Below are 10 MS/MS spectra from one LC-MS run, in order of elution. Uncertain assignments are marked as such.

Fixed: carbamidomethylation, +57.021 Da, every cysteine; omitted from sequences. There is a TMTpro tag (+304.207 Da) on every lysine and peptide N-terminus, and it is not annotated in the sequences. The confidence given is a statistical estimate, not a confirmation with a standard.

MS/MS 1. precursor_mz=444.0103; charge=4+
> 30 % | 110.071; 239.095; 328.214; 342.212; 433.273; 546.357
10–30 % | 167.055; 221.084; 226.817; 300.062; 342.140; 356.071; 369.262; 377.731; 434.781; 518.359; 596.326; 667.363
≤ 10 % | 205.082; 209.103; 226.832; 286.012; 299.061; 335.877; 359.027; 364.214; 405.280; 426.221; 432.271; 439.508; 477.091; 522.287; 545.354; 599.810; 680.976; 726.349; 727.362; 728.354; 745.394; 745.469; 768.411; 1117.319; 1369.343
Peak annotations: 426.221 is y3, 596.326 is y5, 667.363 is y6, 768.411 is y7, 369.262 is b1²⁺, 434.781 is b2²⁺, 335.877 is b3³⁺, 439.508 is precursor-H2O⁴⁺, 110.071 is imm(H)
Candidates, best first:
1. KMHTAGINHR (0.99)
Backbone bonds with an ion: 6 of 9

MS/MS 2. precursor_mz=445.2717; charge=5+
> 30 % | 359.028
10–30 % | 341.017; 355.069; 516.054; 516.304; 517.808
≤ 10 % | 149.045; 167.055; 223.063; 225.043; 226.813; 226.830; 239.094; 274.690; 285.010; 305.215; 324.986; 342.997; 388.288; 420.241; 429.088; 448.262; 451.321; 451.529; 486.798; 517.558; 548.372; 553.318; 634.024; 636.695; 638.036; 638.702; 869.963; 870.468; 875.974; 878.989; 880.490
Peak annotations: 451.321 is y1, 548.372 is y2, 274.690 is y2²⁺, 486.798 is y6²⁺, 420.241 is b1, 305.215 is whole tag
Candidates, best first:
1. DKNQRPGRNPK (0.75)

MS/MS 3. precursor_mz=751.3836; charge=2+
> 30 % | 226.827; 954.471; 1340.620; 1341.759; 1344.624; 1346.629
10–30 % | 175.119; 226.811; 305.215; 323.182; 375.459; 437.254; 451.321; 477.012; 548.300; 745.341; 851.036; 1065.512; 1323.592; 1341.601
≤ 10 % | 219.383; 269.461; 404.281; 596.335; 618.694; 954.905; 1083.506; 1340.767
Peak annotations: 175.119 is y1, 437.254 is y3, 954.471 is y7, 1083.506 is y8, 548.300 is b2, 1065.512 is b6, 305.215 is whole tag
Candidates, best first:
1. NEPYQEYVR (0.70)

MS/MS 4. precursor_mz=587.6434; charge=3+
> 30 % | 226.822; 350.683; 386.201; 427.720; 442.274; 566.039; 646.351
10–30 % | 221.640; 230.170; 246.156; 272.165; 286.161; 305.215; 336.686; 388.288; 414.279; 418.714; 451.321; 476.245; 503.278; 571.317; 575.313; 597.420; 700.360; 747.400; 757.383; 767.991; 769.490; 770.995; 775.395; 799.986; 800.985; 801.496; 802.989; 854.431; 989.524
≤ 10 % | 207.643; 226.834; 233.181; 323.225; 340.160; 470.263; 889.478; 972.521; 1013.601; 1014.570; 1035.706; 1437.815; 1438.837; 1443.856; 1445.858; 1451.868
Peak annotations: none
Candidates, best first: unknown

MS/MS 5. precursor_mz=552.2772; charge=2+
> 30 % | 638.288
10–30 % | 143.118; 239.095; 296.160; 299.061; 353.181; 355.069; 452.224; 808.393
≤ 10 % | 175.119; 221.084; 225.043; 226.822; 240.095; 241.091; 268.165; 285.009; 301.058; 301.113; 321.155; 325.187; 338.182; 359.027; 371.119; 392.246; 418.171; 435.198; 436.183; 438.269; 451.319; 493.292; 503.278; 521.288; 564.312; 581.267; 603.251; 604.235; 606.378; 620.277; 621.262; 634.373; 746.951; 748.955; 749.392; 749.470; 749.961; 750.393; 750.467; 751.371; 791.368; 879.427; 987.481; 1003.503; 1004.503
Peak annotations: 175.119 is y1, 338.182 is y2, 452.224 is y4, 581.267 is y5, 321.155 is y2-NH3, 435.198 is y4-NH3
Candidates, best first:
1. AM(ox)EGGYR (0.75)

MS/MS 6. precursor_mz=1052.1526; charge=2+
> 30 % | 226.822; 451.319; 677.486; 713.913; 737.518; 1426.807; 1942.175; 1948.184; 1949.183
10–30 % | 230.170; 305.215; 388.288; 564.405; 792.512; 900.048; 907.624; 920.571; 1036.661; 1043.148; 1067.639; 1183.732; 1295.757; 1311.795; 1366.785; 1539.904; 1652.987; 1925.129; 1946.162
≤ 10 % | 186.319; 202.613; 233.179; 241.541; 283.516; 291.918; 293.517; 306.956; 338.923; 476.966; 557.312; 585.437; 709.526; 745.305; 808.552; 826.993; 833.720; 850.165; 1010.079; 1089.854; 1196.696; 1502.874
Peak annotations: 451.319 is y1, 564.405 is y2, 677.486 is y3, 792.512 is y4, 920.571 is y5, 1067.639 is y6, 1196.696 is y7, 1295.757 is y8, 1366.785 is y9, 737.518 is b1, 808.552 is b2, 907.624 is b3, 1036.661 is b4, 1183.732 is b5, 1311.795 is b6, 1426.807 is b7, 713.913 is b7²⁺, 1539.904 is b8, 1652.987 is b9, 826.993 is b9²⁺, 709.526 is a1, 1043.148 is precursor-H2O²⁺, 305.215 is whole tag
Candidates, best first:
1. KAVEFQDILK (0.99)
Backbone bonds with an ion: 9 of 9

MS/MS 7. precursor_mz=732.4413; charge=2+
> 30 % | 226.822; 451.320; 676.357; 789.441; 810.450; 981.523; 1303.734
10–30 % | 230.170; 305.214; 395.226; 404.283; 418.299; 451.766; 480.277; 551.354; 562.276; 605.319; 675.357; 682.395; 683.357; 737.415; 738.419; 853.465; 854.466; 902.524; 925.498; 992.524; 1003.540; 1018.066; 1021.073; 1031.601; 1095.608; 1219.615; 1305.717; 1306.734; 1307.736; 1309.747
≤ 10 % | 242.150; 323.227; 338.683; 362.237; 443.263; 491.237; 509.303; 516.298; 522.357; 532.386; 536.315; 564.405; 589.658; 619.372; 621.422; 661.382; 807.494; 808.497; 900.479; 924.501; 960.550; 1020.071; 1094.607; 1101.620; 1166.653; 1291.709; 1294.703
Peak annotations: 451.320 is y1, 564.405 is y2, 362.237 is b1, 509.303 is b2, 737.415 is b4, 900.479 is b5, 305.214 is whole tag
Candidates, best first:
1. GFIDYIK (0.55)
Likely co-fragmented peptide: VFMQPASEGTGIIAGGAMR (3+), giving 491.237 is y5, 551.354 is b2, 562.276 is y6, 675.357 is y7, 682.395 is b3, 810.450 is b4, 1003.540 is y11, 1219.615 is y13

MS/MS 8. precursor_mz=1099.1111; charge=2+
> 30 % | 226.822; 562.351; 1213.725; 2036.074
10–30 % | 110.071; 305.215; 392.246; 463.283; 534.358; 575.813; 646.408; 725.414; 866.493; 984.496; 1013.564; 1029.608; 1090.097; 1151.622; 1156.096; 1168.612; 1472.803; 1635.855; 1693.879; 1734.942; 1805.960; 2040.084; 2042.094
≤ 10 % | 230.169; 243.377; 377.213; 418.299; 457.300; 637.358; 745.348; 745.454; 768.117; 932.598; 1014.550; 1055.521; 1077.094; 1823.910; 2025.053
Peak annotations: 377.213 is y3, 1029.608 is y10, 1213.725 is y12, 1472.803 is y15, 1635.855 is y16, 1734.942 is y17, 1805.960 is y18, 392.246 is b1, 463.283 is b2, 562.351 is b3, 725.414 is b4, 984.496 is b7, 1055.521 is b8, 1168.612 is b9, 534.358 is a3, 1090.097 is precursor-H2O²⁺, 305.215 is whole tag
Candidates, best first:
1. SAVYGSDAIGGVVNIITTR (0.90)
Backbone bonds with an ion: 8 of 18

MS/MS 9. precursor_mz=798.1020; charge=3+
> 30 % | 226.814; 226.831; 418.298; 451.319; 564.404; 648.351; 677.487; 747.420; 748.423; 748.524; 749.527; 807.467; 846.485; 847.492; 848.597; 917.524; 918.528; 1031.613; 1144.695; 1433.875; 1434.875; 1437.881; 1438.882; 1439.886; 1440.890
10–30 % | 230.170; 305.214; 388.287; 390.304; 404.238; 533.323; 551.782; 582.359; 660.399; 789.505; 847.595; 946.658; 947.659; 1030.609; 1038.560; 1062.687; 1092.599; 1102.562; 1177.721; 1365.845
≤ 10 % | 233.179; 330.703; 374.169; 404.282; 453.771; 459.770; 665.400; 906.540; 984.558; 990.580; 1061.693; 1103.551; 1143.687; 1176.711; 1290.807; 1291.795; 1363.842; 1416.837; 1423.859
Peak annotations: 451.319 is y1, 582.359 is y2, 1102.562 is y6, 551.782 is y6²⁺, 404.282 is b1, 660.399 is b4, 807.467 is b5, 906.540 is b6, 1092.599 is b8, 665.400 is y3-CH4SO, 1038.560 is y6-CH4SO, 305.214 is whole tag
Candidates, best first:
1. VGAQFVADVVPFEM(ox)MK (0.85)
2. VGAQFVADVVPFEMM(ox)K (0.05)
The doubt is over which residue is modified.
Backbone bonds with an ion: 8 of 15

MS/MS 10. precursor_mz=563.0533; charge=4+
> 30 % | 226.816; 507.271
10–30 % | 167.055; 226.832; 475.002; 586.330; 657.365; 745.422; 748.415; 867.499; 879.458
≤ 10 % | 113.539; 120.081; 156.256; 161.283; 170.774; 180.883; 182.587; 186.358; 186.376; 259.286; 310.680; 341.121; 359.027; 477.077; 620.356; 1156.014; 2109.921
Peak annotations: 586.330 is y5, 657.365 is y6, 867.499 is y8, 507.271 is b2, 620.356 is b3, 748.415 is b4, 879.458 is b5, 120.081 is imm(F)
Candidates, best first:
1. SDIQMIFQDPLASLNPR (0.90)
Backbone bonds with an ion: 7 of 16

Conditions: Digested with trypsin. The instrument in this experiment was Orbitrap Fusion Lumos.